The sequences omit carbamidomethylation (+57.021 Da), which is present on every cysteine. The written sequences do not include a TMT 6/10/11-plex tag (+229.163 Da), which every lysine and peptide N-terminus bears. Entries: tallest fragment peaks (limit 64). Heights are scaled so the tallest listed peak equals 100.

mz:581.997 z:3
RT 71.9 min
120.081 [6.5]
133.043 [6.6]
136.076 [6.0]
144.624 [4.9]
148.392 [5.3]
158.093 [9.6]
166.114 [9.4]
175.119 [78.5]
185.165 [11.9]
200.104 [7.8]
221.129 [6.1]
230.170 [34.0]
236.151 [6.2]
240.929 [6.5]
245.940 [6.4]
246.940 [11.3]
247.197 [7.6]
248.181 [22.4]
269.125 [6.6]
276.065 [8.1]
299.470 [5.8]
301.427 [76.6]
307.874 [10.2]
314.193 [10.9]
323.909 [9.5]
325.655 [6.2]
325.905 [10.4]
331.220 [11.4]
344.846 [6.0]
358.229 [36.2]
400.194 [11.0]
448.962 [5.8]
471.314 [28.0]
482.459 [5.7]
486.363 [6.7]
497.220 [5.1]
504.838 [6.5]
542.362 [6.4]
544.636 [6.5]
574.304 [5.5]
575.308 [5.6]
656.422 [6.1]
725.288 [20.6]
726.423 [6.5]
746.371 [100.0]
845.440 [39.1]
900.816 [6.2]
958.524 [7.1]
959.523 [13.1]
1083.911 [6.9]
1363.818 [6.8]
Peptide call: QLCDVILVAGDRR (confidence 0.99)
PTMs: only the fixed ones
Calculated monoisotopic mass: 1742.9664 Da
Intensity explained: 53%
Protein: Kelch-like 5 (Klhl5, Q6PFE1)
Species: Mus musculus
Neutral mass: 1742.969 Da
Order not fixed by the main ion series: C3-D4, L7-V8, A9-D11
Marked peaks:
746.371: b4
175.119: y1
845.440: b5
358.229: b1
230.170: whole tag
471.314: b2
331.220: y2
400.194: internal-AGDR
314.193: y2-NH3
158.093: y1-NH3
166.114: y2++
276.065: internal-CD
958.524: b6
133.043: imm. C(cam)
574.304: y5

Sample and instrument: The sample material stems from Mus musculus. Recorded for this sample: run type: fraction series; material: hippocampus; time: 12 months of age; extract: RIPA-insoluble fraction (8 M urea, 2% SDS); tmt mix: wild type and N40K transgenic; fraction: 15. The sample was digested using trypsin. Precursors were fragmented using HCD; instrument: Q Exactive HF.